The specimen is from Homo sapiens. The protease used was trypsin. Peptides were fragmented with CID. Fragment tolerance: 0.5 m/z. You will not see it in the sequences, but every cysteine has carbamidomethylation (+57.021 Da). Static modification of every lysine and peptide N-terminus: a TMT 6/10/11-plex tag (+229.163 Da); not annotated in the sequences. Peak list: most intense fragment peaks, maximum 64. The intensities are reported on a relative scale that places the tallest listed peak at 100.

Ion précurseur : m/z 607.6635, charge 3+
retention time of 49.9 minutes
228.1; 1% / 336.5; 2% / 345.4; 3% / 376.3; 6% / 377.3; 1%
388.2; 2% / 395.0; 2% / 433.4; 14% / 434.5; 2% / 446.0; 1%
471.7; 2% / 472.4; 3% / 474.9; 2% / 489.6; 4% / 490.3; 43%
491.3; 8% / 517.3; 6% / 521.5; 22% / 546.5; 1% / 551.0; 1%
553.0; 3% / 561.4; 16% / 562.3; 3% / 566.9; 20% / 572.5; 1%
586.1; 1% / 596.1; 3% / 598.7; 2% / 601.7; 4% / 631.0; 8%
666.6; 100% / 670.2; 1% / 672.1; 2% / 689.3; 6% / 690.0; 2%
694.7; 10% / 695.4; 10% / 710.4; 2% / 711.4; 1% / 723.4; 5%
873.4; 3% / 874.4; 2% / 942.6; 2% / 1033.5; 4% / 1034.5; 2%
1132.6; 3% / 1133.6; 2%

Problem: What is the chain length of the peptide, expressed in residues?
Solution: The peptide is 12 residues long.

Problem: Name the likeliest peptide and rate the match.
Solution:
* FYGLYCVQAGGK (prob. 99%)

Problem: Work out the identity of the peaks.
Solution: y(5)^2+ (345.4); y(1) (376.3); y(2) (433.4); y(2) isotope (434.5); y(7)^2+ (474.9); y(3) (490.3); y(3) isotope (491.3); b(6)^2+ (517.3); y(4) (561.4); y(4) isotope (562.3); b(7)^2+ (566.9); p-18^3+ (601.7); b(8)^2+ (631.0); b(9)^2+ (666.6); b(10)^2+ (694.7); b(4) (710.4); b(4) isotope (711.4); b(5) (873.4); b(5) isotope (874.4); b(6) (1033.5); b(6) isotope (1034.5); b(7) (1132.6); b(7) isotope (1133.6)

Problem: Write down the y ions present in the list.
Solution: y1, y2, y3, y4, y5 and y7.

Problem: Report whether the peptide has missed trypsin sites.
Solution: No site was missed.

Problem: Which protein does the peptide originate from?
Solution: Phosphatidylinositol 4-phosphate 5-kinase type-1 alpha (PIP5K1A, Q99755), residues 226 to 237.

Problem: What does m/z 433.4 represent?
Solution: m/z 433.4 represents y(2), namely the last 2 residues (GK), charge 1+.